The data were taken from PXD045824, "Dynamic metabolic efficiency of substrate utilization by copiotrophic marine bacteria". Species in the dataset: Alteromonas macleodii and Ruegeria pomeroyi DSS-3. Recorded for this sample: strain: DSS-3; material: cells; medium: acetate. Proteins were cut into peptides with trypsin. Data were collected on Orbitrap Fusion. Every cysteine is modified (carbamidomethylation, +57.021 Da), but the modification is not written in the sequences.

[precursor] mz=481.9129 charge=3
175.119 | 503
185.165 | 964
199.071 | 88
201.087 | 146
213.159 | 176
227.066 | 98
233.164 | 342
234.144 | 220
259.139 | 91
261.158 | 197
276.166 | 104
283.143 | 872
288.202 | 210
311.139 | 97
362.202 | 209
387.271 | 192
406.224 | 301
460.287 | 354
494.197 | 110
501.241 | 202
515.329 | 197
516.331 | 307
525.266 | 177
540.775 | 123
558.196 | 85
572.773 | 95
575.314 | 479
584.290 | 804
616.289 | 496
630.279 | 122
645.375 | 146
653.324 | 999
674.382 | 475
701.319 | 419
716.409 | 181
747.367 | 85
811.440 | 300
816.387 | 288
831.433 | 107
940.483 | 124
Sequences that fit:
* VISGM(+15.99)EHVDAITR	99%
Mods: oxidation on M5; Molecular formula: C60H102N18O21S; Monoisotopic mass: 1442.7188 Da; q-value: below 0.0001; Protein match: Peptidyl-prolyl cis-trans isomerase (SPO2234, Q5LR95); Neutral mass: 1442.717 Da
Identified fragments:
175.119	y1
185.165	a2
213.159	b2
259.139	y2-NH3
276.166	y2
406.224	y7^2
460.287	y4
540.775	y10-CH4SO^2
572.773	y10^2
575.314	y5
584.290	y11-CH4SO^2
616.289	y11^2
674.382	y6
811.440	y7
940.483	y8